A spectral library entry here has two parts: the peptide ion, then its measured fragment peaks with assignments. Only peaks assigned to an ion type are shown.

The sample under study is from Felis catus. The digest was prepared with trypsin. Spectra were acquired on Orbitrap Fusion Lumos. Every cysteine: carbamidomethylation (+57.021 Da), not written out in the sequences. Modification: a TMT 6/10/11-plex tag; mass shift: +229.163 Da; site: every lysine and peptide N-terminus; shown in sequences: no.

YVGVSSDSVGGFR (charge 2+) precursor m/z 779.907
112.086 8 "imm R-NH3"
120.080 19 "imm F"
157.108 8 "y1-H2O"
158.092 7 "y1-NH3"
175.118 46 "y1"
230.169 100 "cleaved tag"
365.238 22 "a1"
393.232 76 "b1"
419.203 16 "y4-NH3"
464.305 17 "a2"
492.300 26 "b2"
549.322 32 "b3"
622.329 92 "y6"
648.390 25 "b4"
735.423 15 "b5"
770.897 16 "prec-H2O++"
911.420 16 "y9"
937.479 55 "b7"
1010.483 16 "y10"
1024.511 22 "b8"
1067.509 45 "y11"
1123.582 13 "b9"
1166.575 41 "y12"
Posterior probability: 0.99

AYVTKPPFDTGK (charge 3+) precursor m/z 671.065
136.075 33 "imm Y"
230.169 87 "cleaved tag"
273.211 9 "a1"
301.206 27 "b1"
376.274 33 "y1"
433.294 9 "y2"
464.269 25 "b2"
495.774 27 "y7++"
511.324 54 "b5++"
534.343 35 "y3"
559.853 8 "b6++"
563.337 17 "b3"
649.369 22 "y4"
664.382 11 "b4"
665.059 6 "prec-H2O+++"
674.402 6 "y8++"
724.927 15 "y9++"
739.423 47 "b9++"
774.462 12 "y10++"
796.432 7 "y5"
855.990 18 "y11++"
893.487 24 "y6"
990.540 100 "y7"
1021.643 10 "b5"
Posterior probability: 0.99

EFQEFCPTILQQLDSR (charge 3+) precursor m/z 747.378
102.055 12 "imm E"
120.080 56 "imm F"
133.042 28 "imm C(cam)"
171.112 8 "int PT-CO"
175.118 13 "y1"
181.097 10 "int PT-H2O"
199.107 7 "int PT"
230.170 61 "cleaved tag"
262.150 47 "y2"
359.212 14 "b1"
506.281 17 "b2"
606.343 7 "a3"
618.319 12 "y5"
634.339 37 "b3"
729.355 9 "y6-NH3"
735.388 15 "a4"
763.381 100 "b4"
859.462 48 "y7"
882.456 12 "a5"
910.448 50 "b5"
972.546 19 "y8"
1042.485 18 "a6"
1070.479 36 "b6"
1073.590 12 "y9"
1152.632 11 "y10-H2O"
1170.644 65 "y10"
Posterior probability: 0.99